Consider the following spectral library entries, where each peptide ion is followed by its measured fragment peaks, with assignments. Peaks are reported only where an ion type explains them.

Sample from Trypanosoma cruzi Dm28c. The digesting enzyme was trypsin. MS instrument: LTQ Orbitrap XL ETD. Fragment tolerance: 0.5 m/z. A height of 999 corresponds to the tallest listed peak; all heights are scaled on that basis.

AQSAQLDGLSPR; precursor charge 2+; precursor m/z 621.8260
-----
272.1|462 [y2]
330.1|589 [a4]
359.2|999 [y3]
486.2|889 [b5]
529.3|767 [y5]
581.5|379 [b6-H2O]
644.4|547 [y6]
885.6|451 [y8]
1043.6|939 [y10]
1044.7|435 [y10 iso1]
-----
Probability correct: 99%

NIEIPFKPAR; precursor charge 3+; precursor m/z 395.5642
-----
200.1|132 [a2]
343.2|82 [y3]
414.8|96 [y7^2]
470.4|149 [b4 or b8^2]
479.4|999 [y8^2]
535.9|65 [y9^2]
-----
Probability correct: 99%

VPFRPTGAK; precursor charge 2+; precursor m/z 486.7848
-----
428.5|138 [y8-H2O^2]
437.4|999 [y8^2]
456.3|55 [y5-NH3]
500.2|28 [b4]
611.4|22 [y6-H2O]
629.4|49 [y6]
630.4|17 [y6 iso1]
727.4|80 [a7]
776.5|95 [y7]
777.5|39 [y7 iso1]
826.4|67 [b8]
827.4|45 [b8 iso1]
873.5|59 [y8]
874.4|28 [y8 iso1]
-----
Probability correct: 99%